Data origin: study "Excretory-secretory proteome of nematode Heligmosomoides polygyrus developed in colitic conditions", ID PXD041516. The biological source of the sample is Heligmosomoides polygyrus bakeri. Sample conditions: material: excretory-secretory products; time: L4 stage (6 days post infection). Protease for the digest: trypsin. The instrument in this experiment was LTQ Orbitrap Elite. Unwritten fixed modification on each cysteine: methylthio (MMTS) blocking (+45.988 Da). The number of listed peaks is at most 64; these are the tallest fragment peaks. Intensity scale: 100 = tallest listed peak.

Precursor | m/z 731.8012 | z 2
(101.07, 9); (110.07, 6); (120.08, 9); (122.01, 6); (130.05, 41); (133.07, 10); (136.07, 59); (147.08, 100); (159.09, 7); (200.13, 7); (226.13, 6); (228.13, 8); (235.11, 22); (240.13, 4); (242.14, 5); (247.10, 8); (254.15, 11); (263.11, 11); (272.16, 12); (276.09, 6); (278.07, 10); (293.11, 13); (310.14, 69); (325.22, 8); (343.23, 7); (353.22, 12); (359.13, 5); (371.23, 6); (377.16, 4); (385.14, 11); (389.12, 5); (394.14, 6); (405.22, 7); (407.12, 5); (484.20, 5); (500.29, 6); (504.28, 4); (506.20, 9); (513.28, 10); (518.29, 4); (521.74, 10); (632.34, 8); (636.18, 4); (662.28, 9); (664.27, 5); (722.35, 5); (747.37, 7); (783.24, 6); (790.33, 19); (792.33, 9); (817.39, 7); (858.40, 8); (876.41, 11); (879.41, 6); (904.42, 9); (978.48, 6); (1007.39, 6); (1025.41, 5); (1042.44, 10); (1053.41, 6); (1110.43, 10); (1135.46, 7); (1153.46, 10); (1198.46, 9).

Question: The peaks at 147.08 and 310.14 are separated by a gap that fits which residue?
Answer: The gap is 163.06, which matches tyrosine (Y), residue mass 163.06.

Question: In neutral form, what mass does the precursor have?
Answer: 1461.588 Da [(m/z − 1.00728) × 2].

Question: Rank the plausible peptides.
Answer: LGTVFNDECQYQ
Assignment confidence: 99%

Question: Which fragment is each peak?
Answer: 101.07 immonium Q | 120.08 immonium F | 130.05 y1-NH3 | 136.07 immonium Y | 147.08 y1 | 254.15 b3-H2O | 272.16 b3 | 278.07 int CQ | 293.11 y2-NH3 | 310.14 y2 | 343.23 a4 | 353.22 b4-H2O | 371.23 b4 | 405.22 int GTVF | 500.29 b5-H2O | 518.29 b5 | 632.34 b6 | 747.37 b7 | 858.40 b8-H2O | 876.41 b8 | 1007.39 b9-H2O | 1025.41 b9 | 1135.46 b10-H2O | 1153.46 b10

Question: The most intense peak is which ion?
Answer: Ion y1 is the peak at m/z 147.08: the last residue (Q), charge 1+.

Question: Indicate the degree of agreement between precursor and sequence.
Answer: With a calculated m/z of 731.8025, the error comes to -1.8 ppm.

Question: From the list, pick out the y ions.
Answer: y1 and y2.